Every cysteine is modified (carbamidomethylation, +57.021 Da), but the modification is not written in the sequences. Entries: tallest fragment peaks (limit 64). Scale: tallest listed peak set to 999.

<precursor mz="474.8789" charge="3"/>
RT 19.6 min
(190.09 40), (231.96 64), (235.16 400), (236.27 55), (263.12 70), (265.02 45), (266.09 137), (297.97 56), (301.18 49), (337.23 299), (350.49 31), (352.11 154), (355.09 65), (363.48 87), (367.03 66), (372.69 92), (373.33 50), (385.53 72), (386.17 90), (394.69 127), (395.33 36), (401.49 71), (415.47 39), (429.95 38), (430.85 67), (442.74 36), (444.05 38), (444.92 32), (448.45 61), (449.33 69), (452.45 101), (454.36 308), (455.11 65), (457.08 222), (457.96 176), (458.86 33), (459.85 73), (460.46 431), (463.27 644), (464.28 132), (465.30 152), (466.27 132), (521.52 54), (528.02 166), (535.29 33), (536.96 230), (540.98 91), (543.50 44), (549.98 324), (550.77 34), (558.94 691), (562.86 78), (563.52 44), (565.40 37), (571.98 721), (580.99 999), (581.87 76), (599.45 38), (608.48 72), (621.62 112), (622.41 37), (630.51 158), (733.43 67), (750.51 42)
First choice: YVGSIDQGTTSTR with a calcium ion in place of two protons (+37.947 Da) (unlocalised) - fairly confident, 90%
Protein match: Glycerol kinase, glycosomal (GK, Q9NJP9); Protein positions: 3-15; Organism: Trypanosoma brucei
Fragment assignments:
y11 2+: 580.99
a2: 235.16
b6 2+: 337.23
y12 2+: 630.51
y8 2+: 452.45
b2: 263.12
y7: 750.51

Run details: This one is from Trypanosoma brucei. Proteolytic enzyme: trypsin. For these measurements the instrument was LTQ Orbitrap and fragmentation was done by CID. Expect fragment mass errors of up to 0.5 m/z.